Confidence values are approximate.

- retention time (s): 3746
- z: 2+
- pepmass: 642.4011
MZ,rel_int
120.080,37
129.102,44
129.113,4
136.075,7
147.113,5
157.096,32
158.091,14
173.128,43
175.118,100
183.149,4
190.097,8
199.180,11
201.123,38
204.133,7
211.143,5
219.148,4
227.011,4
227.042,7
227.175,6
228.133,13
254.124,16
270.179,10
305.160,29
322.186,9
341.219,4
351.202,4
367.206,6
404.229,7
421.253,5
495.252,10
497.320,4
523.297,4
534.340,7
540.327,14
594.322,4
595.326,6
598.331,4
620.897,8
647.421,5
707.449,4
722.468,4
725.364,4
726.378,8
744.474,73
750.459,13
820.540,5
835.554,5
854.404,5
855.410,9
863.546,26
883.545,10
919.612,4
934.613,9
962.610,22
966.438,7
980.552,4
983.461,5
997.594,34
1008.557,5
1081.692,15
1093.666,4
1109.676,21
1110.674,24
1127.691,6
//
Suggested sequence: [Carbamyl]-LINRPIIVFR
Match confidence: very likely, 90%
PTMs: carbamylation on the N-terminus | Formula: C60H102N18O13 | Theoretical neutral mass: 1282.7874 Da | Share of listed intensity explained: 69% | Cleavages seen: 8 of 9 | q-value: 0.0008 | From protein: Fascin (FSCN1, Q16658) | Residues: 380-389 | Measured neutral mass: 1282.788 Da | Order not fixed by the main ion series: N3-R4
Fragment ions:
175.118,y1 +R
322.186,y2 +F
421.253,y3 +V
534.340,y4 +I
647.421,y5 +I
744.474,y6 +P
1127.691,y9 +INR
157.096,b1 +[Carbamyl]-L
270.179,b2 +I
540.327,b4 +NR
750.459,b6 +PI
863.546,b7 +I
962.610,b8 +V
1109.676,b9 +F
158.091,y1-NH3
305.160,y2-NH3
404.229,y3-NH3
883.545,y7-NH3
997.594,y8-NH3
1110.674,y9-NH3
523.297,b4-NH3
129.102,a1
722.468,a6
934.613,a8
183.149,int. PI-CO
199.180,int. II-CO
211.143,int. PI
227.175,int. II
228.133,int. IN
120.080,imm F
129.113,imm R

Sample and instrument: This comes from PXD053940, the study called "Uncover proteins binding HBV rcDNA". In terms of species, the sample is from Homo sapiens. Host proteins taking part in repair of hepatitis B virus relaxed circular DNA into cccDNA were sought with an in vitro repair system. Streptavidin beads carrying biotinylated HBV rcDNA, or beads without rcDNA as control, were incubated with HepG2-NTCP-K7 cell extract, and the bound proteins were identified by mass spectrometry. Conditions of this sample: strain: HepG2-NTCP-K7; material: cell extract; time: 5 min; extract: streptavidin bead pull-down, urea elution. Digest: trypsin. Spectra from Orbitrap Exploris 480, fragmentation method HCD.